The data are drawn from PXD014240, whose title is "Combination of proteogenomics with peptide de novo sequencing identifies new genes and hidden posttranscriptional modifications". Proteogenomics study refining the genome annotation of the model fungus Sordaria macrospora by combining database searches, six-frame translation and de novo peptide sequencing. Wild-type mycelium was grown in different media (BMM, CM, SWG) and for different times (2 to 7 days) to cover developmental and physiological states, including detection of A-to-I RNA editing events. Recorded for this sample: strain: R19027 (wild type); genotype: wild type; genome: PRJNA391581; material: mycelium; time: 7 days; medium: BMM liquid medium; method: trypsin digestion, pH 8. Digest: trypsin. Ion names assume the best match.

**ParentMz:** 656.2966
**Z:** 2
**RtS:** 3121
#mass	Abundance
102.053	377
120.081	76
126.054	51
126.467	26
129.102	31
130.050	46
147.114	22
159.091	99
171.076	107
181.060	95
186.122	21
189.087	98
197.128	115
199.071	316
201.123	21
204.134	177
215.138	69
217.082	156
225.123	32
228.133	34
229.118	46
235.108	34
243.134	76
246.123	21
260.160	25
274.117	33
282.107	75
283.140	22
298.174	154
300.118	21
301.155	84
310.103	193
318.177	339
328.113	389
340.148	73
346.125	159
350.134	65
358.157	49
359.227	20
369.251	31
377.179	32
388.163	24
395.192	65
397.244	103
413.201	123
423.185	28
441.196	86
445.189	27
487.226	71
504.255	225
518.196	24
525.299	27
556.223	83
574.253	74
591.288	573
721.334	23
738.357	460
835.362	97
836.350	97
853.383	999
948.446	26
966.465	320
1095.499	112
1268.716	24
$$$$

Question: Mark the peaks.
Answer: y1 (147.114) | y2 (204.134) | y3 (318.177) | y4 (504.255) | y5 (591.288) | y6 (738.357) | y7 (853.383) | y8 (966.465) | y9 (1095.499) | b2 (217.082) | b3 (346.125) | y1-H2O (129.102) | y2-H2O (186.122) | y4-NH3 (487.226) | y6-NH3 (721.334) | y7-NH3 (836.350) | b2-H2O (199.071) | b3-H2O (328.113) | b4-H2O (441.196) | b5-H2O (556.223) | a1 (102.053) | a2 (189.087) | int ID-CO (201.123) | int EI-CO (215.138) | int EI-H2O (225.123) | int ID (229.118) | int FS (235.108) | int EI (243.134) | int SW-CO (246.123) | int SW (274.117) | int EID-H2O (340.148) | int DFS (350.134) | int EID (358.157) | int SWN (388.163) | int SEID (445.189) | immonium F (120.081) | immonium W (159.091)

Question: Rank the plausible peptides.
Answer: ESEIDFSWNGK
How sure: 99%
Also possible: nothing close

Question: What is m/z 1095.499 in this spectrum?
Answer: The peak at m/z 1095.499 is assigned to y9, which represents the last 9 residues (EIDFSWNGK), charge 1+.

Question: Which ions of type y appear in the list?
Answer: y1, y2, y3, y4, y5, y6, y7, y8 and y9.

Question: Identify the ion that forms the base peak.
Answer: m/z 853.383 is y7: the last 7 residues (DFSWNGK), charge 1+.